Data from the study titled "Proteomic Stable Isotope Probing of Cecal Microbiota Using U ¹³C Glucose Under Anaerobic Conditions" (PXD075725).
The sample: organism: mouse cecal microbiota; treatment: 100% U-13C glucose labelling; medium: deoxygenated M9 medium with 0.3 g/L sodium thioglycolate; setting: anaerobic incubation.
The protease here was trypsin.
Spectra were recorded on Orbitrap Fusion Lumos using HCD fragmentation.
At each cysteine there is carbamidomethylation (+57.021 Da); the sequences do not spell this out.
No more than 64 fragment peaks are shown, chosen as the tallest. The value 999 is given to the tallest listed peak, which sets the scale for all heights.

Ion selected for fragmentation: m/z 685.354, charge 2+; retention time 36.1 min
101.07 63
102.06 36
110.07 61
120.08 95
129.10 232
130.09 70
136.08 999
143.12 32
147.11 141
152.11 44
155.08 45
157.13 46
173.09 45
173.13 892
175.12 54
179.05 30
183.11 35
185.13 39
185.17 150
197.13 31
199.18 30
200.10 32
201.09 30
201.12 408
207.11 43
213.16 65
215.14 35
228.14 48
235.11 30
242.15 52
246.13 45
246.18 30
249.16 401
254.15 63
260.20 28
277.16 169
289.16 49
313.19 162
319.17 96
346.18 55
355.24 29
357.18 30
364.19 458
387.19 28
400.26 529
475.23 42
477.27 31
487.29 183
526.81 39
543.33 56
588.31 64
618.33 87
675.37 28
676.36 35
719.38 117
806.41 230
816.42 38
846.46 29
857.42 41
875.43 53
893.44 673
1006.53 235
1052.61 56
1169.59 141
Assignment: SIYLSSTMSPGVK, 0.99
Modifications: none
Elemental formula: C60H100N14O20S
Monoisotopic mass: 1368.6959 Da
Backbone bonds with an ion: 10 of 12
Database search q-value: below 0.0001
Annotation: 147.11 is y1+; 246.18 is y2+; 400.26 is y4+; 487.29 is y5+; 618.33 is y6+; 719.38 is y7+; 806.41 is y8+; 893.44 is y9+; 1006.53 is y10+; 1169.59 is y11+; 201.12 is b2+; 364.19 is b3+; 477.27 is b4+; 129.10 is y1-H2O+; 130.09 is y1-NH3+; 875.43 is y9-H2O+; 183.11 is b2-H2O+; 346.18 is b3-H2O+; 173.13 is a2+; 676.36 is parent-H2O++; 155.08 is int. PG; 249.16 is int. IY-CO; 254.15 is int. PGV; 277.16 is int. IY; 136.08 is imm. Y